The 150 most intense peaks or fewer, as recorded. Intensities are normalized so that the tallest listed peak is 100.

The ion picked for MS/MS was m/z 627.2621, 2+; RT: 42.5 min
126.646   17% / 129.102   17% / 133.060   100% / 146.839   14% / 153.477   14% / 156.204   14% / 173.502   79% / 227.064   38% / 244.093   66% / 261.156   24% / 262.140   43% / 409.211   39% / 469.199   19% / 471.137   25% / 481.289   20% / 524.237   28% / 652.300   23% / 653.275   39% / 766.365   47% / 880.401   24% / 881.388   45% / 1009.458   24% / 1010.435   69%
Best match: DQEDLEDFN(+0.98)K
Confidence: 0.90
Calculated monoisotopic mass: 1252.5095 Da
Error: +0.1 ppm
Explained intensity: 55%
Cleavages seen: 7 of 9
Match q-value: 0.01
Source protein: EF-hand domain-containing protein (MEDL_62387, A0A8S3VAT8)
Precursor neutral mass: 1252.510 Da
Annotated peaks: y1-H2O at 129.102; b2-NH3 at 227.064; b2 at 244.093; y2 at 262.140; y3 at 409.211; b4-NH3 at 471.137; y4 at 524.237; y5 at 653.275; y6 at 766.365; y7 at 881.388; y8 at 1010.435

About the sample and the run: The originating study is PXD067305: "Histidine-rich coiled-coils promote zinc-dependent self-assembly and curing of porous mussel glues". The specimen is from Mytilus edulis. Proteolysis: trypsin. MS instrument: Orbitrap Fusion.